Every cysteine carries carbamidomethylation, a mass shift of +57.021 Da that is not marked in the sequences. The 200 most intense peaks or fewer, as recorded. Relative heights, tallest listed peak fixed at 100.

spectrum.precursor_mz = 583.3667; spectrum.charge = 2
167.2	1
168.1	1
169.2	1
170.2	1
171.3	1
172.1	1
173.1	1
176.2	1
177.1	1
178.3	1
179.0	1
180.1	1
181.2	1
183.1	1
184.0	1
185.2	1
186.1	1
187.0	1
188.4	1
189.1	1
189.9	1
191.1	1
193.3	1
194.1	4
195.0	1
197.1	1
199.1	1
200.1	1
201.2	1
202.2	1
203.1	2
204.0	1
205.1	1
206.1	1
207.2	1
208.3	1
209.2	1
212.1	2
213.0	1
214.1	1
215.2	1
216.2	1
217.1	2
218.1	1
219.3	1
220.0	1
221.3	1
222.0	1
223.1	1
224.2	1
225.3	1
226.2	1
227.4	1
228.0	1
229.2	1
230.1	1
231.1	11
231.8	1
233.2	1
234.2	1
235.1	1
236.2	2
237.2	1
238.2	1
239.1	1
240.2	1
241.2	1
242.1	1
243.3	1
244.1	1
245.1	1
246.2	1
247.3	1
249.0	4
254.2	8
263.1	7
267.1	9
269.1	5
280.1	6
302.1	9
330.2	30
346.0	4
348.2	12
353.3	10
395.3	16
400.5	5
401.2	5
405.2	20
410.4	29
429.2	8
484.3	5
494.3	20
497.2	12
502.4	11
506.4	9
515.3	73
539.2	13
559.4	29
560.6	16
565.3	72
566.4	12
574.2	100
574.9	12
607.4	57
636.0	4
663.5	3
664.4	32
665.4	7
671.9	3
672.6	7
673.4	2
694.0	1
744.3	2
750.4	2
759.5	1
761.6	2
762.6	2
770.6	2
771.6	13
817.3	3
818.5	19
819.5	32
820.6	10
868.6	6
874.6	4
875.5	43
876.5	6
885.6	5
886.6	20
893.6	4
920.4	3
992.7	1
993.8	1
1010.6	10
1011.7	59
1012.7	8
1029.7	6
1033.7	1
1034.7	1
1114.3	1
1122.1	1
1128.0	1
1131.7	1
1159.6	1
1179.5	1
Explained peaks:
m/z 348.2: y3
m/z 405.2: y4
m/z 502.4: y5
m/z 559.4: y6
m/z 672.6: y7
m/z 771.6: y8
m/z 886.6: y9
m/z 395.3: b3
m/z 494.3: b4
m/z 607.4: b5
m/z 664.4: b6
m/z 761.6: b7
m/z 818.5: b8
m/z 875.5: b9
m/z 1011.7: b10
m/z 506.4: b10++
m/z 330.2: y3-H2O
m/z 484.3: y5-H2O
m/z 868.6: y9-H2O
m/z 263.1: b2-NH3
m/z 574.2: p-H2O++
m/z 665.4: b6 M+1
m/z 673.4: y7 M+1
m/z 876.5: b9 M+1
m/z 1012.7: b10 M+1
Rank 1: IR[Label:13C(6)15N(4)]DVIGPGGK[Label:13C(6)15N(2)]K[Label:13C(6)15N(2)]
How sure: firm, 99%
Modifications: a heavy SILAC label on R2, a heavy SILAC label on K10 and a heavy SILAC label on K11 | Monoisotopic mass: 1164.7189 Da | Explained intensity: 53% | Cleavages seen: 9 of 10 | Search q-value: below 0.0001 | Measured neutral mass: 1164.719 Da | Order taken from the database: I1-R2

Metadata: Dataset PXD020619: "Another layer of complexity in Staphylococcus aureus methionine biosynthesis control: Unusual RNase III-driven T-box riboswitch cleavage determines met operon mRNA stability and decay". The analysed material came from Staphylococcus aureus subsp. aureus str. Newman. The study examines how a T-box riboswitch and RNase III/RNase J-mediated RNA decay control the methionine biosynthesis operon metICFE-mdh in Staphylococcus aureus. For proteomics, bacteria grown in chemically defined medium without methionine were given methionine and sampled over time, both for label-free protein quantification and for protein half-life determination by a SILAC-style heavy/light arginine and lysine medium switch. Sample conditions: strain: Newman; material: cells; medium: chemically defined medium without methionine; treatment: methionine addition after methionine deprivation; dose: 10 mM methionine. Proteolysis was carried out with trypsin. Fragment m/z values are accurate only to about 0.5.